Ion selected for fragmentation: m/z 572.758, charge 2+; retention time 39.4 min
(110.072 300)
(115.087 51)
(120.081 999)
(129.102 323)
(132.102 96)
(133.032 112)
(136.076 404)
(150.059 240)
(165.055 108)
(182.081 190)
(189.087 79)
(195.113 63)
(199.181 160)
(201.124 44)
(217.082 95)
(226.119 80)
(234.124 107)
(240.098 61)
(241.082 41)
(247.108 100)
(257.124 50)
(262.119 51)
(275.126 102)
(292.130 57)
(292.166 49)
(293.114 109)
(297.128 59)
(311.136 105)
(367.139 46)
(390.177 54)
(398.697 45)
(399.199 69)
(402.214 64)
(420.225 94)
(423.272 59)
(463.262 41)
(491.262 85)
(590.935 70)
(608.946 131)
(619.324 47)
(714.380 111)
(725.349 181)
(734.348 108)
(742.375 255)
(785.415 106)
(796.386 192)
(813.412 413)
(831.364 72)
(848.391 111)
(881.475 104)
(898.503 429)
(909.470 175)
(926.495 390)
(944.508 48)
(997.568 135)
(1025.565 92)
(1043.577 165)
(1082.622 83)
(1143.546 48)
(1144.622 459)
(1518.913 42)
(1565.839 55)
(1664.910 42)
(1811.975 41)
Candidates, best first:
* KYQAQDNFM (very strong, 99%)
PTMs: none
Chemical formula: C50H73N13O16S
Source protein: WD40 repeat-containing protein SMU1 (SMU1, Q2TAY7)
Residues: 253-261
Organism: Homo sapiens
Fragment ions: 150.059: y1, 297.128: y2, 292.166: b2, 420.225: b3, 491.262: b4, 619.324: b5, 734.348: b6, 848.391: b7, 402.214: b3-H2O, 831.364: b7-NH3, 120.081: imm(F), 136.076: imm(Y)

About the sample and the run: Sampled organism(s): Homo sapiens. Conditions of this sample: material: lung tumor tissue; clinical group: non-small cell lung carcinoma; extract: MHC class I immunoprecipitation (W6/32), eluted peptides. Take into account that no protease digestion was applied to these peptides. Tandem mass spectra were obtained on orbitrap.